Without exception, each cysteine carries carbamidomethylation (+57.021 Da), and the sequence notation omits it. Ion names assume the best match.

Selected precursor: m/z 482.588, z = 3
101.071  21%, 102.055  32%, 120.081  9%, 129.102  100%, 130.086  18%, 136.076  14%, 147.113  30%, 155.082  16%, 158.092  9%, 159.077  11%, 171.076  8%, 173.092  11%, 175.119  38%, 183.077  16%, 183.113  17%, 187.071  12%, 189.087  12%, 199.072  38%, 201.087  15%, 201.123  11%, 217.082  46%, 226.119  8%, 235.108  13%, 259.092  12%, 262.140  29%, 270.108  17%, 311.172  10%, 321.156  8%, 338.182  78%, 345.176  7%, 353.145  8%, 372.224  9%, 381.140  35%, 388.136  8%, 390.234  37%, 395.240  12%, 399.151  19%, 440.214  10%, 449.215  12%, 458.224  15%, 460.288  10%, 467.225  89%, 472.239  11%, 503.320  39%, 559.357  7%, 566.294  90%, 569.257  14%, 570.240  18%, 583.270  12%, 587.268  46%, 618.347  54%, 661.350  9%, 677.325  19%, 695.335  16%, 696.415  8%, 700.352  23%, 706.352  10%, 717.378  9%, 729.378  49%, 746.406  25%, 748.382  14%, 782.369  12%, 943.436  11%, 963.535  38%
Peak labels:
- 147.11: y1 +K
- 262.14: y2 +D
- 390.23: y3 +K
- 503.32: y4 +I
- 618.35: y5 +D
- 746.41: y6 +Q
- 458.22: b4
- 587.27: b5 +E
- 700.35: b6 +L
- 943.44: b8 +QD
- 129.10: y1-H2O
- 130.09: y1-NH3
- 372.22: y3-H2O
- 729.38: y6-NH3
- 183.11: b2-NH3
- 311.17: b3-H2O
- 440.21: b4-H2O
- 569.26: b5-H2O
- 570.24: b5-NH3
- 388.14: EEE internal
- 472.24: DIKD internal
- 101.07: Q immonium
- 102.06: E immonium
Potential peptides:
* KAEEELQDIKDK: confident, 99%
Mods: none
Calculated monoisotopic mass: 1444.7409 Da
Intensity explained: 43%
Cleavages seen: 8 of 11
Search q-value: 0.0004
Protein match: Filamin A-interacting protein 1-like (Filip1l, Q6P6L0)
Residues: 344-355
Organism: Mus musculus
Residues the ladder does not order: K1-E4

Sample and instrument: Species listed for the study: Homo sapiens and Mus musculus. For digestion, trypsin was used. MS/MS acquired on Q Exactive. The software merged each recognised isotope cluster into one peak at charge 1.